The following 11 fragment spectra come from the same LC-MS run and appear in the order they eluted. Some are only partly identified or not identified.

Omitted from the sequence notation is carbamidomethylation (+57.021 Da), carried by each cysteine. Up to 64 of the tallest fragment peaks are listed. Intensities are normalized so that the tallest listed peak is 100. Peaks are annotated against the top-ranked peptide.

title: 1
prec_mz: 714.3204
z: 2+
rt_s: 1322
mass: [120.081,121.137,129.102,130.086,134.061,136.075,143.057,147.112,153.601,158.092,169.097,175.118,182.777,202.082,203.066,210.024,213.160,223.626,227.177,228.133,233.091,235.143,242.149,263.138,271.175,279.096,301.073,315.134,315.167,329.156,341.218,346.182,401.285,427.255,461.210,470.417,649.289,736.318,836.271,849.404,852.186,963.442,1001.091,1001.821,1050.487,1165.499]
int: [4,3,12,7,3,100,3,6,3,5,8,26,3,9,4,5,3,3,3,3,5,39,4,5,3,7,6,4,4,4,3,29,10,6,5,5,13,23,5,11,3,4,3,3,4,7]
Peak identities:
m/z 175.118: y1 +R
m/z 346.182: y3 +NG
m/z 461.210: y4 +D
m/z 649.289: y6 +ST
m/z 736.318: y7 +S
m/z 849.404: y8 +L
m/z 963.442: y9 +N
m/z 1050.487: y10 +S
m/z 1165.499: y11 +D
m/z 263.138: b2 +VY
m/z 158.092: y1-NH3
m/z 329.156: y3-NH3
m/z 235.143: a2
m/z 202.082: int. SN
m/z 203.066: int. DS
m/z 228.133: int. NL
m/z 279.096: int. YD
m/z 315.167: int. SNL
m/z 136.075: imm. Y
Candidate peptides:
1) VYDSNLSSTDNGR (confident)

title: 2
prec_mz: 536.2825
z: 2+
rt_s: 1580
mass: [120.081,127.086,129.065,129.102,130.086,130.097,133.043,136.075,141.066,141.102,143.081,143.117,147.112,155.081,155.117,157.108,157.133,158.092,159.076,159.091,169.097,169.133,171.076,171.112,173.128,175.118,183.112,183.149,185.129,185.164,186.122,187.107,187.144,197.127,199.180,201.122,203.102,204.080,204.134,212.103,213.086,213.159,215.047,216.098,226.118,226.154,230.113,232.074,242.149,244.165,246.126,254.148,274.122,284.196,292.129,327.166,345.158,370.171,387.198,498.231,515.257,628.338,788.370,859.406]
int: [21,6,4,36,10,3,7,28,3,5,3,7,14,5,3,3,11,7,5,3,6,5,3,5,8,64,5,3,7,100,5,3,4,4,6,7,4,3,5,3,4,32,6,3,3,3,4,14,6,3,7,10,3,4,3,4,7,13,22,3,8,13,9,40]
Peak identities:
m/z 175.118: y1 +R
m/z 387.198: y3 +PD
m/z 515.257: y4 +Q
m/z 628.338: y5 +L
m/z 788.370: y6 +C
m/z 859.406: y7 +A
m/z 213.159: b2 +VI
m/z 284.196: b3 +A
m/z 157.108: y1-H2O
m/z 158.092: y1-NH3
m/z 370.171: y3-NH3
m/z 498.231: y4-NH3
m/z 185.164: a2
m/z 157.133: int. IA-CO
m/z 185.129: int. IA
m/z 204.080: int. AC-CO
m/z 213.086: int. PD
m/z 226.118: int. QP
m/z 232.074: int. AC
m/z 242.149: int. LQ
m/z 246.126: int. CL-CO
m/z 274.122: int. CL
m/z 345.158: int. IAC
m/z 133.043: imm. C(cam)
Candidate peptides:
1) VIACLQPDR (probable)

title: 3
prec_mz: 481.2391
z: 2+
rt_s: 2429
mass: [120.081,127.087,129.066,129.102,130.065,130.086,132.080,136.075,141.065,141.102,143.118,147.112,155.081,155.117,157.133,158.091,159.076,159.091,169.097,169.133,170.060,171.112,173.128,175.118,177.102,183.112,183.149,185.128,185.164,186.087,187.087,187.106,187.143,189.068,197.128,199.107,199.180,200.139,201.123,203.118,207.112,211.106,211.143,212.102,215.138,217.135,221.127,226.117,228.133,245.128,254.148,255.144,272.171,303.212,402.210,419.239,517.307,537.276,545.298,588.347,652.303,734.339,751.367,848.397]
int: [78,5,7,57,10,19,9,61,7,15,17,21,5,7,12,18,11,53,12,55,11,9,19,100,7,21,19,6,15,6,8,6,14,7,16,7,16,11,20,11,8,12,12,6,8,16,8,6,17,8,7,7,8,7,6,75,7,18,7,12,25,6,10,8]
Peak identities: -
Candidate peptides: no peptide assigned

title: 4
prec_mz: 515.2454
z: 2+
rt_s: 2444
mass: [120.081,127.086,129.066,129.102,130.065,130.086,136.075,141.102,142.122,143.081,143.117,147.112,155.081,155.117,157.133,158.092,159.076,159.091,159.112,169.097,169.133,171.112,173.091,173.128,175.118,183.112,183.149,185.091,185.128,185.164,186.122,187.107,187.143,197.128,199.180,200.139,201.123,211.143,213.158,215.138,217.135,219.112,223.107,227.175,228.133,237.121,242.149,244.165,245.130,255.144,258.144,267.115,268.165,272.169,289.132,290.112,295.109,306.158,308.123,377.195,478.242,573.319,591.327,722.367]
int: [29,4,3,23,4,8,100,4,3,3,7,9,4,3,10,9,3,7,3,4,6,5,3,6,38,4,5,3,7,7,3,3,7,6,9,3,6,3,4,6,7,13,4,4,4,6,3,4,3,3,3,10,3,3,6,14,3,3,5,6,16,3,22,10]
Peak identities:
m/z 175.118: y1 +R
m/z 306.158: y2 +M
m/z 377.195: y3 +A
m/z 478.242: y4 +T
m/z 591.327: y5 +L
m/z 722.367: y6 +M
m/z 308.123: b3 +GSY
m/z 158.092: y1-NH3
m/z 289.132: y2-NH3
m/z 573.319: y5-H2O
m/z 290.112: b3-H2O
m/z 155.081: int. TA-H2O
m/z 173.091: int. TA
m/z 187.143: int. LT-CO
m/z 197.128: int. LT-H2O
m/z 215.138: int. LT
m/z 217.135: int. ML-CO
m/z 245.130: int. ML
m/z 267.115: int. YM-CO
m/z 295.109: int. YM
m/z 136.075: imm. Y
Candidate peptides:
1) GSYMLTAMR (probable)

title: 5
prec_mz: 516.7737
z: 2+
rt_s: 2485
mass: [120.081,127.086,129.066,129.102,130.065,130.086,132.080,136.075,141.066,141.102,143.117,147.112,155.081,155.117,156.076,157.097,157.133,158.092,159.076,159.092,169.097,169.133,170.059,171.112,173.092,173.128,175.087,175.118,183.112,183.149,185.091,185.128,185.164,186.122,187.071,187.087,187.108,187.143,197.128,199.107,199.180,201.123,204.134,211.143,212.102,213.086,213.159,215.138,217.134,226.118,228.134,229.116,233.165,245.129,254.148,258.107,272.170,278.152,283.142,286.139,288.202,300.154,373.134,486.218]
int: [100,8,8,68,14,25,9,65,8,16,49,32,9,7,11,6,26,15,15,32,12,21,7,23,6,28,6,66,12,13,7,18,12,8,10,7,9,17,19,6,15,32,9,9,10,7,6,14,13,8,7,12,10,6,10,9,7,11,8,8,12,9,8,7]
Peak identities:
m/z 147.112: y1 +K
m/z 278.152: y2 +M
m/z 171.112: b2 +VA
m/z 286.139: b3 +D
m/z 129.102: y1-H2O
m/z 130.086: y1-NH3
m/z 143.117: a2
Candidate peptides:
1) VADAADLVMK (possible)

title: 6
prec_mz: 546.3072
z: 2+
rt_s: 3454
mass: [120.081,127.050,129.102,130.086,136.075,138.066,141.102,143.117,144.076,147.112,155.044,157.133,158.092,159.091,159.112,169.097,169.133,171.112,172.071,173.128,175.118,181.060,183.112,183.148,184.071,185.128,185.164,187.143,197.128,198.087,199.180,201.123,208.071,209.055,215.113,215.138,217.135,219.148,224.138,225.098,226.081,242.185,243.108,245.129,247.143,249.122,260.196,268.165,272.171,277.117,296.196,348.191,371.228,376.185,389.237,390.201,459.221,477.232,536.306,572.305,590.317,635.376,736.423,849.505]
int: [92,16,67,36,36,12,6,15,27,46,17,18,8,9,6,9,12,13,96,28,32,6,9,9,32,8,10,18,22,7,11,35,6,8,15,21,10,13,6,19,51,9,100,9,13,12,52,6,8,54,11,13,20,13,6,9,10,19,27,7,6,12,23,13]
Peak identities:
m/z 147.112: y1 +K
m/z 260.196: y2 +I
m/z 389.237: y3 +E
m/z 536.306: y4 +F
m/z 635.376: y5 +V
m/z 736.423: y6 +T
m/z 849.505: y7 +I
m/z 172.071: b2 +NG
m/z 243.108: b3 +A
m/z 129.102: y1-H2O
m/z 130.086: y1-NH3
m/z 242.185: y2-H2O
m/z 371.228: y3-H2O
m/z 155.044: b2-NH3
m/z 225.098: b3-H2O
m/z 226.081: b3-NH3
m/z 144.076: a2
m/z 215.113: a3
m/z 157.133: int. AI-CO
m/z 173.128: int. TV-CO
m/z 183.112: int. TV-H2O
m/z 185.128: int. AI
m/z 187.143: int. IT-CO
m/z 197.128: int. IT-H2O
m/z 201.123: int. TV
m/z 215.138: int. IT
m/z 219.148: int. VF-CO
m/z 247.143: int. VF
m/z 249.122: int. FE-CO
m/z 277.117: int. FE
m/z 348.191: int. TVF
m/z 376.185: int. VFE
m/z 390.201: int. FEI
m/z 477.232: int. TVFE
m/z 120.081: imm. F
Candidate peptides:
1) NGAITVFEIK (confident)

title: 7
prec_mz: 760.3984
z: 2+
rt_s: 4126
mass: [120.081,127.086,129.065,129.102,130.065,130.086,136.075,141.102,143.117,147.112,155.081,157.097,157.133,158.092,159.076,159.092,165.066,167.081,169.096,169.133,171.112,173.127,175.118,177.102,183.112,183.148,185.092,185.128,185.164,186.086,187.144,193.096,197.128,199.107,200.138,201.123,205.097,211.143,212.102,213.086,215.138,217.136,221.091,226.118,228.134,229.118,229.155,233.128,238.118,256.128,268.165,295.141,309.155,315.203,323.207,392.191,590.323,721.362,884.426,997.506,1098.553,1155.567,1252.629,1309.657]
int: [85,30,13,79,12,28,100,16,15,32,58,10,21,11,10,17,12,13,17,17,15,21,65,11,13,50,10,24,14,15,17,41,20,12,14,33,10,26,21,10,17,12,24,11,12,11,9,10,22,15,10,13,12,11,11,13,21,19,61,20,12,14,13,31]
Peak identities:
m/z 175.118: y1 +R
m/z 590.323: y5
m/z 721.362: y6 +M
m/z 884.426: y7 +Y
m/z 997.506: y8 +I
m/z 1098.553: y9 +T
m/z 1155.567: y10 +G
m/z 1252.629: y11 +P
m/z 1309.657: y12 +G
m/z 211.143: b2 +LP
m/z 268.165: b3 +G
m/z 158.092: y1-NH3
m/z 183.148: a2
m/z 212.102: int. GPG
m/z 238.118: int. PGT-H2O
m/z 256.128: int. PGT
m/z 309.155: int. PGPG
m/z 136.075: imm. Y
Candidate peptides:
1) LPGPGTIYMSQSLR (confident)

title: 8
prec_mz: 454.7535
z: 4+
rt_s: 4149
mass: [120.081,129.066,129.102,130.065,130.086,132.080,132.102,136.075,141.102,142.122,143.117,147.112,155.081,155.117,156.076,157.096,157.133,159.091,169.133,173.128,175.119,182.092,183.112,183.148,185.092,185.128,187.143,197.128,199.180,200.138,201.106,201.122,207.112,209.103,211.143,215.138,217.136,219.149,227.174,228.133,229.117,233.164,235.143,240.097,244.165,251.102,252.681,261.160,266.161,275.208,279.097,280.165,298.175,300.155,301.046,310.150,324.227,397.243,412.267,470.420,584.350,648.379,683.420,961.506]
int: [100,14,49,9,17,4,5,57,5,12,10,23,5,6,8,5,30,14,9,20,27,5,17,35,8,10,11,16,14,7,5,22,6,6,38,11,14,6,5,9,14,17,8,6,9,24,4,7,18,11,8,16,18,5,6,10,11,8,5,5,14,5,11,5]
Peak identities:
m/z 147.112: y1 +K
m/z 275.208: y2 +K
m/z 412.267: y3 +H
m/z 584.350: y5 +TA
m/z 683.420: y6 +V
m/z 961.506: y8 +DY
m/z 215.138: b2 +IT
m/z 129.102: y1-H2O
m/z 130.086: y1-NH3
m/z 197.128: b2-H2O
m/z 298.175: b3-H2O
m/z 397.243: b4-H2O
m/z 187.143: a2
m/z 300.155: int. AID
m/z 310.150: int. TAH
m/z 136.075: imm. Y
Candidate peptides:
1) ITTVQQAIDYVTAHKK (probable)

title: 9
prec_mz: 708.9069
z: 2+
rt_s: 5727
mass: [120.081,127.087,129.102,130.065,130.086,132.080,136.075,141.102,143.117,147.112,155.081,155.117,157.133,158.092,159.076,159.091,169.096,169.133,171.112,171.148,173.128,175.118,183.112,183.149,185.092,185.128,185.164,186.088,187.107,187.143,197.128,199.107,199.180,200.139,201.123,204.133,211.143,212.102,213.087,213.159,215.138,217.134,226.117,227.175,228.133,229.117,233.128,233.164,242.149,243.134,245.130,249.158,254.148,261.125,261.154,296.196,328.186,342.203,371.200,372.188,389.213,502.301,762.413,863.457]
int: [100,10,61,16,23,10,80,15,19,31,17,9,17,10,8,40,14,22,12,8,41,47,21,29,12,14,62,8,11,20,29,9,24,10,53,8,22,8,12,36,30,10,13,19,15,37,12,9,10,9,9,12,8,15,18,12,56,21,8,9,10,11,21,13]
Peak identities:
m/z 147.112: y1 +K
m/z 204.133: y2 +G
m/z 261.154: y3 +G
m/z 389.213: y4 +Q
m/z 502.301: y5 +L
m/z 762.413: y7 +PY
m/z 863.457: y8 +T
m/z 213.159: b2 +VL
m/z 328.186: b3 +D
m/z 129.102: y1-H2O
m/z 130.086: y1-NH3
m/z 187.107: y2-NH3
m/z 371.200: y4-H2O
m/z 372.188: y4-NH3
m/z 185.164: a2
m/z 342.203: int. LDL
m/z 136.075: imm. Y
Candidate peptides:
1) VLDLLTPYLQGGK (confident)

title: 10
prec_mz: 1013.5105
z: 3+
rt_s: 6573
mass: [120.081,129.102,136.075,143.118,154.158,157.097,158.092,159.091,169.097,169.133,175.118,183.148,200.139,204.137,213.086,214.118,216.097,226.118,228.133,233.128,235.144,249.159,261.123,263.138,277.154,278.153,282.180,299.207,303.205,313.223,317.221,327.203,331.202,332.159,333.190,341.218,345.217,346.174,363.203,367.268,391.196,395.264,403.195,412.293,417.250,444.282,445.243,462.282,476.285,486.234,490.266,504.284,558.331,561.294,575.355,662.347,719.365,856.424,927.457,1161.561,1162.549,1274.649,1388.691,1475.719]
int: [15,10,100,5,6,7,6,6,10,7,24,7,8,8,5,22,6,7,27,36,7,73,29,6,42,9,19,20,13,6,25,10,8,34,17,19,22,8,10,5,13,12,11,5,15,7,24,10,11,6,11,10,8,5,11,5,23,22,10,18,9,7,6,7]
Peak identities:
m/z 175.118: y1 +R
m/z 333.190: y3 +SA
m/z 561.294: y5 +VE
m/z 662.347: y6 +T
m/z 719.365: y7 +G
m/z 856.424: y8 +H
m/z 927.457: y9 +A
m/z 1161.561: y11 +FS
m/z 1274.649: y12 +L
m/z 1388.691: y13 +N
m/z 1475.719: y14 +S
m/z 277.154: b2 +LY
m/z 490.266: b5 +VGG
m/z 158.092: y1-NH3
m/z 249.159: a2
m/z 129.102: int. VG-CO
m/z 157.097: int. VG
m/z 200.139: int. NL-CO
m/z 214.118: int. VGG
m/z 216.097: int. SQ
m/z 228.133: int. NL
m/z 233.128: int. PY-CO
m/z 235.144: int. YV-CO
m/z 261.123: int. PY
m/z 263.138: int. YV
m/z 327.203: int. VGGL
m/z 332.159: int. PYA
m/z 403.195: int. PYAA
m/z 445.243: int. LPYA
m/z 120.081: imm. F
m/z 136.075: imm. Y
Candidate peptides:
1) LYVGGLPYAATESQLSNLFSAHGTVESAR (probable)

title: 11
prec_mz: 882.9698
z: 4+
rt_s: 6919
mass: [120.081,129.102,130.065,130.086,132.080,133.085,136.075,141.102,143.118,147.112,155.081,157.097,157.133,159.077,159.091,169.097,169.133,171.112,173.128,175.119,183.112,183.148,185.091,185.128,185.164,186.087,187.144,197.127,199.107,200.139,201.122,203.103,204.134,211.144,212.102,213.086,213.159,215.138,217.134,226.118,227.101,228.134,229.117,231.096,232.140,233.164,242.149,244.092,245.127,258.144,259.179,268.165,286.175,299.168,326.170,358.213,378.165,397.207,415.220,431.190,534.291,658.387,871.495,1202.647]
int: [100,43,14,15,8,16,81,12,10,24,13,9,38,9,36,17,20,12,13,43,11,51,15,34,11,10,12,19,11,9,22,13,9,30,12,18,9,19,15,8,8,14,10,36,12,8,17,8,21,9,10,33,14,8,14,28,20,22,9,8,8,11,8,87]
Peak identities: -
Candidate peptides: none found

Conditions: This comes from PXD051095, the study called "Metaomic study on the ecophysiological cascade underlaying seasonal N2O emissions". Long-term metaproteomics, resolved with metagenomes, was combined with ex situ kinetic tests to study the ecophysiology of a nitrous oxide (N2O)-emitting wastewater treatment plant community across seasons. The aim was to find the environmental and operational triggers of nitrification imbalance that lead to N2O emissions. Runs are activated sludge biomass samples collected over time. Conditions of this sample: organism: wastewater treatment plant microbial community; extract: total protein, tryptic peptides. The proteins had been digested by trypsin. MS2 spectra: HCD, acquired on Q Exactive Plus.